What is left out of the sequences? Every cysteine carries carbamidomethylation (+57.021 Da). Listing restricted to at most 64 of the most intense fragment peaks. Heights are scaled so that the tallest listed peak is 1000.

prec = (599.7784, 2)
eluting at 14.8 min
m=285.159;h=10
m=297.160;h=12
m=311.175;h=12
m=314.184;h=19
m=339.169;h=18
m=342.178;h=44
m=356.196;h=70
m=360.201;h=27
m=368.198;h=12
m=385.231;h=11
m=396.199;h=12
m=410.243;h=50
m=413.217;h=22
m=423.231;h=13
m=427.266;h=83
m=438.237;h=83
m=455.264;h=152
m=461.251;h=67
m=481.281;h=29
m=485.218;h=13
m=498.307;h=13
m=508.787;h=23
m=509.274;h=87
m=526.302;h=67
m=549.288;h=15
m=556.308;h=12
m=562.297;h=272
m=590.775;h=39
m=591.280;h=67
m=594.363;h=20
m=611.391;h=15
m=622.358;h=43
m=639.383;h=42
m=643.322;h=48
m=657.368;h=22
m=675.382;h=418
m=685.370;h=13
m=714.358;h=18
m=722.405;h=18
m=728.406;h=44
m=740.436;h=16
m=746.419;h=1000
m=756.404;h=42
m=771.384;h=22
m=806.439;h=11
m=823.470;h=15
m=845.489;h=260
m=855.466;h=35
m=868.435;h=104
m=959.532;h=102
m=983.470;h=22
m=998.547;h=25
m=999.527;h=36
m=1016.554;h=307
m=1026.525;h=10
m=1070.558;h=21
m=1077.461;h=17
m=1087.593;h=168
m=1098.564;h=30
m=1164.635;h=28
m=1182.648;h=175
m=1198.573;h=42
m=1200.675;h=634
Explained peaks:
ion	m/z
precursor-H2O++	590.775
y(5)	643.322
y(6)	714.358
y(7)	771.384
y(8)	868.435
y(9)	983.470
First choice: QSDPGAGFTYR - fairly high, 90%
Modifications: none
Chemical formula: C52H75N15O18
Error: +0.7 ppm
Backbone bonds with an ion: 5 of 10
Neutral mass: 1197.542 Da

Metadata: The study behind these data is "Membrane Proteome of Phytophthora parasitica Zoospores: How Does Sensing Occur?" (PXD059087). The sample derives from Phytophthora nicotianae. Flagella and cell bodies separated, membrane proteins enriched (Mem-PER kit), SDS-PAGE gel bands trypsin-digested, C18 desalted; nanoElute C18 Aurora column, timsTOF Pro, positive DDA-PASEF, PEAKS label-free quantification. The sample: material: zoospore flagella membrane fraction; time: zoospore stage; medium: V8 liquid medium, then 2% water agar for 7 days, zoospores released in water; extract: membrane-enriched (Mem-PER), SDS-PAGE gel band in-gel tryptic digest. Digestion was done with trypsin. Analysis was carried out on timsTOF Pro.